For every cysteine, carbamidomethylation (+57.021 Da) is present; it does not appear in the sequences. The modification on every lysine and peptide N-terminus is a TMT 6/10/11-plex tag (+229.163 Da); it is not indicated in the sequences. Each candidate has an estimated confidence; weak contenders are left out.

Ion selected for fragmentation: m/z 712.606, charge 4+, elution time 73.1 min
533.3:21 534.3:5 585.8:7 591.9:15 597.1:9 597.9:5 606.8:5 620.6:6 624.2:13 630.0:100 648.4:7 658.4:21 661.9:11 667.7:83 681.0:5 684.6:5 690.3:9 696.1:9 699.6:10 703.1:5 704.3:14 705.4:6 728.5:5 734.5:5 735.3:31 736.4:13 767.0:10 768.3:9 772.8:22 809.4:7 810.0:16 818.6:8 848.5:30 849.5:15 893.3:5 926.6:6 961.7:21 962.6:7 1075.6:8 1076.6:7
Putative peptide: VLNQNQHENDITHNLLSDTCPR
Match confidence: 0.99
Formula: C115[13C]4H192N37[15N]O41S
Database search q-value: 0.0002
Protein match: T-cell surface glycoprotein CD1a (CD1A, P06126)
Protein positions: 164-185
Organism: Homo sapiens
Precursor neutral mass: 2846.395 Da
Residues the ladder does not order: V1-Q4, N5-Q6, H7-E8, N9-I11, T19-R22
Assignments: y4 = 533.3, y4 13C = 534.3, b13(3+) = 591.9, b8(2+) = 597.1, y10(2+) = 606.8, b14(3+) = 630.0, y5 = 648.4, b15(3+) = 667.7, b4 = 684.6, y6 = 735.3, y6 13C = 736.4, b11(2+) = 768.3, b18(3+) = 772.8, b12(2+) = 818.6, y7 = 848.5, y7 13C = 849.5, b6 = 926.6, y16(2+) or y8 = 961.7, y9 = 1075.6, y9 13C = 1076.6

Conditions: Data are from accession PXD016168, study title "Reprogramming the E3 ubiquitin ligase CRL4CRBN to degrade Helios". The sample was obtained from Homo sapiens. Recorded for this sample: run type: fraction series; strain: Jurkat; material: cells; health: T-cell acute lymphoblastic leukemia cell line; time: 4 hours; tmt channels: vehicle (DMSO) x3, ALV1 1 µM, ALV2 1 µM; fraction: 16. The proteins had been digested by trypsin. The peptide ions were fragmented by CID; the mass spectrometer was Orbitrap Fusion Lumos. MS2 resolution: low (0.5 m/z tolerance).